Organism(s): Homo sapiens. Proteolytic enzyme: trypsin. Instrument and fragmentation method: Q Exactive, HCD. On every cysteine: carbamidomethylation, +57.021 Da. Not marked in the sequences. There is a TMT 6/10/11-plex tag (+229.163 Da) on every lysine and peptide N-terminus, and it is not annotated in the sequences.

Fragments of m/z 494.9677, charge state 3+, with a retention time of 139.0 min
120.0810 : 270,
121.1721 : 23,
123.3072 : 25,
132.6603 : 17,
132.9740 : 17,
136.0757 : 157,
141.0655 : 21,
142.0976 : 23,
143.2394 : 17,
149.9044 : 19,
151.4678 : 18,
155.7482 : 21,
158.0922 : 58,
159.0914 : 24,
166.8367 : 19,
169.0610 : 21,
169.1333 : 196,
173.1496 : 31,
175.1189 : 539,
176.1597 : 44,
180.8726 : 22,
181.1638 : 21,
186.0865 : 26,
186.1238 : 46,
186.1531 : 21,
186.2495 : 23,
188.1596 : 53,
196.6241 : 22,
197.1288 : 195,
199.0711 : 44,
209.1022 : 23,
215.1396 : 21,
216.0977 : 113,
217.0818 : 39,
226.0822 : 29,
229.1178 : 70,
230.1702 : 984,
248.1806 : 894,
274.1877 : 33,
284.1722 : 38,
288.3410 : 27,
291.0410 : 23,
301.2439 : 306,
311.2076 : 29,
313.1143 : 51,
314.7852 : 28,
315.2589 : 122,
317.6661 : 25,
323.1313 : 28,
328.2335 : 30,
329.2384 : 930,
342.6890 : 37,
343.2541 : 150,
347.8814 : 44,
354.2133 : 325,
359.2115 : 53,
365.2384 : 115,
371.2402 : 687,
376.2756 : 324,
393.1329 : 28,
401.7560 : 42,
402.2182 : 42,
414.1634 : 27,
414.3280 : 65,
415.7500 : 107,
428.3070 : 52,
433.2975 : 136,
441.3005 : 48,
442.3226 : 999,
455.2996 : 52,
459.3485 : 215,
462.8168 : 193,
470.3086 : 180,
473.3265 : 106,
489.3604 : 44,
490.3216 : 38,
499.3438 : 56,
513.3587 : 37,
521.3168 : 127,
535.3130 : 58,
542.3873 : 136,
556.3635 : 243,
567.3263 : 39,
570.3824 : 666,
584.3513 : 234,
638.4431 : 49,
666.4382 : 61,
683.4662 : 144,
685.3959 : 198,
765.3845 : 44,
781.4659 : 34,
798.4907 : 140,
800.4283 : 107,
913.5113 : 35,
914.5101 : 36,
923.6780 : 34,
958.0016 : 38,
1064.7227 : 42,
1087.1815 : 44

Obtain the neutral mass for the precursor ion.
1481.881 Da, i.e. (m/z − 1.00728) × 3.

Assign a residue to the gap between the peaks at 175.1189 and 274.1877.
The spacing of 99.0688 matches valine (V), whose residue mass is 99.0684.

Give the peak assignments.
175.1189 [y1 +R] | 274.1877 [y2 +V] | 371.2402 [y3 +P] | 186.1238 [y3++] | 470.3086 [y4 +V] | 584.3513 [y5 +N] | 685.3959 [y6 +T] | 800.4283 [y7 +D] | 913.5113 [y8 +L] | 329.2384 [b1 +V] | 442.3226 [b2 +I] | 570.3824 [b3 +Q] | 683.4662 [b4 +L] | 798.4907 [b5 +D] | 158.0922 [y1-NH3] | 354.2133 [y3-NH3] | 567.3263 [y5-NH3] | 666.4382 [b4-NH3] | 781.4659 [b5-NH3] | 301.2439 [a1] | 414.3280 [a2] | 542.3873 [a3] | 169.1333 [int. VP-CO] | 197.1288 [int. VP] | 199.0711 [int. DT-H2O] | 216.0977 [int. TN] | 217.0818 [int. DT] | 229.1178 [int. LD] | 230.1702 [intact tag] | 914.5101 [y8 iso1]

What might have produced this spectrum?
VIQLDTNVPVR
Probability: 0.99
Other candidates: n/a